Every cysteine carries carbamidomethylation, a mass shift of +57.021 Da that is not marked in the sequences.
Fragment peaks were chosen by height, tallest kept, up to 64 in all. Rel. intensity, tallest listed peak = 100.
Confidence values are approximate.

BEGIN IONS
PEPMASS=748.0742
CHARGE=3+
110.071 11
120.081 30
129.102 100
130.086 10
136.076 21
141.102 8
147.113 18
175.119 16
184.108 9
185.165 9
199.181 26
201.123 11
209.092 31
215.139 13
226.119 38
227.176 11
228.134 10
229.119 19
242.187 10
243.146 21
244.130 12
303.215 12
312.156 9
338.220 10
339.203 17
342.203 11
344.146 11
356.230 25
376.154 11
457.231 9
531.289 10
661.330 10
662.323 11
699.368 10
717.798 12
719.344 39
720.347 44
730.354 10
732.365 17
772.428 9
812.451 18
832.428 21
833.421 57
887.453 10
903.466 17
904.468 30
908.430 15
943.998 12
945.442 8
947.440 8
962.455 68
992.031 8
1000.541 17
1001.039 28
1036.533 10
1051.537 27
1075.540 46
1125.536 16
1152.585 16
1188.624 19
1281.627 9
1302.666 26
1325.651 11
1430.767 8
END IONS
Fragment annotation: 129.102 = y1-18, 130.086 = y1-17, 147.113 = y1, 226.119 = b2-17, 243.146 = b2, 338.220 = b3-18, 339.203 = b3-17, 356.230 = b3, 720.347 = y6, 772.428 = y13^2, 833.421 = y7, 943.998 = y16^2, 992.031 = y17-17^2, 1000.541 = y17^2, 1001.039 = y17^2 isotope, 1188.624 = y10, 1302.666 = y11, 1430.767 = y12
Rank 1: NKLTQ(+0.98)LLQNNLKIDSELEK, probability 75%; else NKLTQLLQ(+0.98)NNLKIDSELEK, probability 5%
The doubt is over which residue is modified.
Measured neutral mass: 2241.201 Da

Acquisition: Source organism: Borreliella burgdorferi. The sample: run type: fraction series; strain: B31-5A4; extract: total proteome, high pH reversed-phase fractionation; fraction: fraction 10.